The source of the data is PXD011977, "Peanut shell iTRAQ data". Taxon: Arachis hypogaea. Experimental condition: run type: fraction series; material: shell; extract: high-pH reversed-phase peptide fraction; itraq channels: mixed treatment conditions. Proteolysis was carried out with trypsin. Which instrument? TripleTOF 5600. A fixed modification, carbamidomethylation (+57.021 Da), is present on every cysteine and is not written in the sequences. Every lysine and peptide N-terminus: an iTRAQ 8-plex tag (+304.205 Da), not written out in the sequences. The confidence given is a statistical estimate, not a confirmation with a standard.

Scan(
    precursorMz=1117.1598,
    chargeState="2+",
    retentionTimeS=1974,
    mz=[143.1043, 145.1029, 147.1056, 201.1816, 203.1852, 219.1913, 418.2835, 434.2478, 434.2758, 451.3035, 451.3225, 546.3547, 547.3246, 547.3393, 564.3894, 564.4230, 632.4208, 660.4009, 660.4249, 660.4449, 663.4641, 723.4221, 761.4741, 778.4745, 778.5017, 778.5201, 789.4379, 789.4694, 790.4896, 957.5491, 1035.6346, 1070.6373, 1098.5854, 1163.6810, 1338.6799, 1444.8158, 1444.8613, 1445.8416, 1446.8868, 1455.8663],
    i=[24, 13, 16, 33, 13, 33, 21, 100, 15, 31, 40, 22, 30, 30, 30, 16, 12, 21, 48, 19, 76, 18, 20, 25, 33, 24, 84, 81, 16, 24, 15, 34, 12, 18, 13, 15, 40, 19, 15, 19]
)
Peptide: EILEPAIQGTVN(deam)VLK
Match probability: 0.99
Other candidates: none close
Mods: deamidation on N12
Molecular formula: C87[13C]14H173N23[15N]2O30
Theoretical neutral mass: 2232.3191 Da
Bonds covered: 11 of 14
Measured neutral mass: 2232.305 Da
Stretches of unproven order: P5-A6, G9-V11
Assignments:
| m/z | ion |
|---|---|
| 434.25 | b1 |
| 434.28 | y1-NH3 |
| 451.32 | y1 |
| 547.34 | b2 |
| 564.39 | y2 |
| 632.42 | a3 |
| 660.42 | b3 |
| 663.46 | y3 |
| 761.47 | y4-NH3 |
| 778.47 | y12-H2O 2+ |
| 778.50 | y4 |
| 789.47 | b4 |
| 957.55 | b6 |
| 1035.63 | y7 |
| 1070.64 | b7 |
| 1163.68 | y8 |
| 1444.86 | y11 |
| 1445.84 | y11 iso1 |
| 1455.87 | b11 |